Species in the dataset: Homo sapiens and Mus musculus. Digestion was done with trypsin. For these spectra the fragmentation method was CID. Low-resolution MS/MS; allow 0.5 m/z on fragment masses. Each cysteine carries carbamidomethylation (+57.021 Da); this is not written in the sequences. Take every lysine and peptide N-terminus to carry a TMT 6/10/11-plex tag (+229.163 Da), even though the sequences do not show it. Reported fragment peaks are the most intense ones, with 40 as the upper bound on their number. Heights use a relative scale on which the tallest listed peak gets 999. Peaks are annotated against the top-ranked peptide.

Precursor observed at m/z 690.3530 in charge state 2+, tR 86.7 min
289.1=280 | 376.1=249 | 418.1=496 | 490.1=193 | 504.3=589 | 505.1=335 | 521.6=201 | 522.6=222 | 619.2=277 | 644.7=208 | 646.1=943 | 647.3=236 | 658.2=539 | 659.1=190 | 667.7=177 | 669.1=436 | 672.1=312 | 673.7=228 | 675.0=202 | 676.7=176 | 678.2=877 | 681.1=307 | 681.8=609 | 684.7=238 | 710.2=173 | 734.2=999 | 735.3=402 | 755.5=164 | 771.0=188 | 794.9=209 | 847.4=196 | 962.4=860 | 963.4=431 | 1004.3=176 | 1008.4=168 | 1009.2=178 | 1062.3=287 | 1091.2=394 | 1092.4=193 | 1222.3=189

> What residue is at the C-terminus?
R, arginine.

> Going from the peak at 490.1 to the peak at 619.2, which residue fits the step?
The gap comes to 129.1. The residue that fits is glutamate (E), residue mass 129.0.

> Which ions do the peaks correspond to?
  289.1 y2 +NR
  418.1 y3 +E
  646.1 y5 +LD
  490.1 b2 +FI
  619.2 b3 +E
  734.2 b4 +D
  847.4 b5 +L
  962.4 b6 +D
  1091.2 b7 +E
  681.1 prec-H2O(2+)
  647.3 y5+i
  735.3 b4+i
  963.4 b6+i
  1092.4 b7+i

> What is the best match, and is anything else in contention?
FIEDLDENR (prob. 0.98)

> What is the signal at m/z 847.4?
You are looking at b5 at m/z 847.4, which corresponds to the first 5 residues (FIEDL), charge 1+.